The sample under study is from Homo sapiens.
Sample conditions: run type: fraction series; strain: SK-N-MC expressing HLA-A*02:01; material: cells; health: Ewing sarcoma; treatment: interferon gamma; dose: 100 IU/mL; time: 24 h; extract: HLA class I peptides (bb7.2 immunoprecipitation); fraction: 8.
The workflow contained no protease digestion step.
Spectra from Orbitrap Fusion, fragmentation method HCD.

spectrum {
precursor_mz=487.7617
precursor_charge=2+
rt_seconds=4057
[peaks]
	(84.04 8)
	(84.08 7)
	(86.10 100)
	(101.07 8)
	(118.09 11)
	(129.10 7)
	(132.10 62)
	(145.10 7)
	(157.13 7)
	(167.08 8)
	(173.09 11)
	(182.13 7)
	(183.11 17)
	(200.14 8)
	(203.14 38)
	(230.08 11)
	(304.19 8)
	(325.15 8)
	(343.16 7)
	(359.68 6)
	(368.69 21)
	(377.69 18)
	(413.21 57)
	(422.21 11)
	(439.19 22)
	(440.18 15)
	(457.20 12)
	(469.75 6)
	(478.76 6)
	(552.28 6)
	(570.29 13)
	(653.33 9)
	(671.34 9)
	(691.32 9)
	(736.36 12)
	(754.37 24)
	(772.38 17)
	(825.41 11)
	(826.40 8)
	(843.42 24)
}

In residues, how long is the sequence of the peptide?
It contains 9 residues.

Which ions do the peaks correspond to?
- 132.10: y1
- 203.14: y2
- 304.19: y3
- 457.20: b4
- 570.29: b5
- 671.34: b6
- 772.38: b7
- 843.42: b8
- 325.15: b3-NH3
- 439.19: b4-H2O
- 440.18: b4-NH3
- 552.28: b5-H2O
- 653.33: b6-H2O
- 754.37: b7-H2O
- 825.41: b8-H2O
- 826.40: b8-NH3
- 101.07: a1
- 200.14: a2
- 478.76: prec-H2O++
- 145.10: int(TA-CO)
- 173.09: int(TA)
- 230.08: int(ND)
- 343.16: int(NDL)
- 84.04: Imm-Q-NH3
- 86.10: Imm-L/I

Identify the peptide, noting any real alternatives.
QVNDLTTAL [secure]

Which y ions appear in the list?
y1, y2 and y3.

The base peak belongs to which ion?
The signal at m/z 86.10 corresponds to Imm-L/I, namely the immonium ion of leucine or isoleucine.